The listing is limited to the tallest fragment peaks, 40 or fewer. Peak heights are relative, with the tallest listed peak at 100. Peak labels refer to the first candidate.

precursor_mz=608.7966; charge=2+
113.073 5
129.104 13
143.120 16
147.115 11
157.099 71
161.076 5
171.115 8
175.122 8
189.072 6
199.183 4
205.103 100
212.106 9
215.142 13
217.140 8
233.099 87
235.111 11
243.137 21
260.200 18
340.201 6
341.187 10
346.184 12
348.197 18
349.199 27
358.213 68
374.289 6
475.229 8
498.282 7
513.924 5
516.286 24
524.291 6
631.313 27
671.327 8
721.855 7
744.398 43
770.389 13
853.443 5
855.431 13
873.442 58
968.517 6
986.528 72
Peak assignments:
y1 175.122
y4 524.291
y5 671.327
b2 171.115
a2 143.120
Proposed sequence: GLEM[+15.9949]VM[+15.9949]TTFR
Confidence: 90%
Mods: oxidation on M4 and oxidation on M6; Elemental formula: C51H85N13O17S2; Calculated monoisotopic mass: 1215.5628 Da; Precursor mass error: +13.0 ppm; Share of listed intensity explained: 5%; Taxon: Carnobacterium maltaromaticum; Precursor neutral mass: 1215.579 Da

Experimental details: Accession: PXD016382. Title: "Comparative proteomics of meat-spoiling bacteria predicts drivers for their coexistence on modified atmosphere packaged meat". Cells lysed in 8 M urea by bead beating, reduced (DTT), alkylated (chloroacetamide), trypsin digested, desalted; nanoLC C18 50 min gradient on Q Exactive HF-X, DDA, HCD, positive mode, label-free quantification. Protein cleavage by trypsin. Instrument: Q Exactive HF-X; fragmentation: HCD.